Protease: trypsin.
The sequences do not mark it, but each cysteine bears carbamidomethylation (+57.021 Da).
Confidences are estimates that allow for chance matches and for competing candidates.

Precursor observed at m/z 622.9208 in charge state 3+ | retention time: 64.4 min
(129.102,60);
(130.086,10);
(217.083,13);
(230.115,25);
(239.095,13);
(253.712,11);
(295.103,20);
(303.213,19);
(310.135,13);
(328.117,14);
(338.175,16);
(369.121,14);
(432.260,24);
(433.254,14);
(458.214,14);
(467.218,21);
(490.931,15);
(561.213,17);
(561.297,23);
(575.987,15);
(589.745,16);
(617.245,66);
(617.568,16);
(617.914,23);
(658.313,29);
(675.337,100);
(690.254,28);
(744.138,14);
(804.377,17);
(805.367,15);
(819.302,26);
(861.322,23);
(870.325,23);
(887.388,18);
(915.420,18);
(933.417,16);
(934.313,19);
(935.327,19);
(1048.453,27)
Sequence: KDDDSEEDEENEERK 99%
Intensity explained: 66%
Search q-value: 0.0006
From protein: RNA polymerase sigma factor RpoD (rpoD, Q9ZMY3)
Protein positions: 250-264
Species: Helicobacter pylori
Neutral mass: 1865.741 Da
Annotated peaks:
129.102: y1-18
130.086: y1-17
217.083: internal SE
303.213: y2
338.175: y5^2+
432.260: y3
458.214: y7-18^2+
467.218: y7^2+
561.213: b5
561.297: y4
617.245: p-17^3+
658.313: y5-17
675.337: y5
690.254: b6
804.377: y6
819.302: b7
861.322: y14-17^2+
915.420: y7-18
933.417: y7
934.313: b8
1048.453: y8